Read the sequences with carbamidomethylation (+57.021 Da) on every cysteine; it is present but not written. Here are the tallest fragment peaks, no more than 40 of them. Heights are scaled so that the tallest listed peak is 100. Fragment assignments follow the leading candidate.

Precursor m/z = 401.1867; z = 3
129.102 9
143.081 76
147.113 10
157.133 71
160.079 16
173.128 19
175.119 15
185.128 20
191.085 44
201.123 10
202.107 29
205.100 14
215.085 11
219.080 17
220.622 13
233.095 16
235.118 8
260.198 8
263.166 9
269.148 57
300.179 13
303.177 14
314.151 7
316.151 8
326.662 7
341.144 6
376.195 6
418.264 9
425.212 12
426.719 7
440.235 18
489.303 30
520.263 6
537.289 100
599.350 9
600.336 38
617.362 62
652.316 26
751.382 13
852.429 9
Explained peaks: {"175.119": "y1", "303.177": "y2", "440.235": "y3", "220.622": "y3(2+)", "537.289": "y4", "269.148": "y4(2+)", "652.316": "y5", "326.662": "y5(2+)", "751.382": "y6", "376.195": "y6(2+)", "852.429": "y7", "426.719": "y7(2+)", "219.080": "b2", "520.263": "y4-17", "191.085": "a2", "173.128": "internal-TV-28", "201.123": "internal-TV", "205.100": "internal-MT-28", "215.085": "internal-MT-18", "233.095": "internal-MT", "235.118": "internal-PH", "316.151": "internal-TVD"}
Shortlist:
#1 SMMTVDPHQR (confident, 99%)
Mods: none
Monoisotopic mass: 1200.5380 Da
Mass error: +0.3 ppm
Cleavages seen: 8 of 9
Protein: Serine/threonine-protein kinase 16 (STK16, O75716)
Location: 271-280
Taxon: Homo sapiens
Measured neutral mass: 1200.538 Da

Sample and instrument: The sample material stems from Homo sapiens. MS/MS fragmentation: HCD.